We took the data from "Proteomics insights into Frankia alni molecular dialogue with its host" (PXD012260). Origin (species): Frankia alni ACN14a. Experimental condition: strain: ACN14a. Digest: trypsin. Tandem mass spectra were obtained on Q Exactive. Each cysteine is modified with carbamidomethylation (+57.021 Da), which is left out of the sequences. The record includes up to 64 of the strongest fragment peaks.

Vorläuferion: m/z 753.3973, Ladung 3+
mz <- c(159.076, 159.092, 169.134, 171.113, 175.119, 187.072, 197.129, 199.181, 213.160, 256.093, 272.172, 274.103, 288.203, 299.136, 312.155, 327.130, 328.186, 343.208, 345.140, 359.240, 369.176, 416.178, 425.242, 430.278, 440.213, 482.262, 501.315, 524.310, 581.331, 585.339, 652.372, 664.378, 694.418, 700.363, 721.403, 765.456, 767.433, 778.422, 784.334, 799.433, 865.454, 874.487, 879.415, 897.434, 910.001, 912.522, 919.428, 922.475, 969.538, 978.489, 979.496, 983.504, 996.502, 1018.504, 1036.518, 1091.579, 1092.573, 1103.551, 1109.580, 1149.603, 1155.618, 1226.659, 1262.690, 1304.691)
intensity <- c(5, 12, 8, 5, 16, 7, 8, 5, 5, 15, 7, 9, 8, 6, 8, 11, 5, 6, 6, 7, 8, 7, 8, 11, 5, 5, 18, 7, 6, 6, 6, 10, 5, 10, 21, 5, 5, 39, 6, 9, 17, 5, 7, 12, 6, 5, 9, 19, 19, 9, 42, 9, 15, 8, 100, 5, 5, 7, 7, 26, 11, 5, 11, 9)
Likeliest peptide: ADSAAGPVDLVILGGGSGGYAAALR [very strong]
Modified residues: none
Elemental formula: C98H160N28O33
Theoretical neutral mass: 2257.1703 Da
Mass error: -0.1 ppm
Matched intensity: 73%
Backbone bonds with an ion: 19 of 24
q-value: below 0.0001
Protein: Dihydrolipoyl dehydrogenase (lpdA, Q0RFF4)
Precursor neutral mass: 2257.170 Da
Order not fixed by the main ion series: A1-D2, G6-L10
Peak annotations:
- 175.119: y1
- 288.203: y2
- 359.240: y3
- 430.278: y4
- 501.315: y5
- 664.378: y6
- 721.403: y7
- 778.422: y8
- 865.454: y9
- 922.475: y10
- 979.496: y11
- 1036.518: y12
- 1149.603: y13
- 1262.690: y14
- 187.072: b2
- 274.103: b3
- 345.140: b4
- 416.178: b5
- 897.434: b10
- 996.502: b11
- 1109.580: b12
- 1018.504: y12-H2O
- 256.093: b3-H2O
- 327.130: b4-H2O
- 879.415: b10-H2O
- 978.489: b11-H2O
- 1091.579: b12-H2O
- 159.076: a2
- 169.134: int PV-CO
- 171.113: int LG
- 197.129: int PV
- 213.160: int LV
- 312.155: int PVD
- 328.186: int VDL
- 369.176: int GPVD
- 425.242: int PVDL
- 524.310: int PVDLV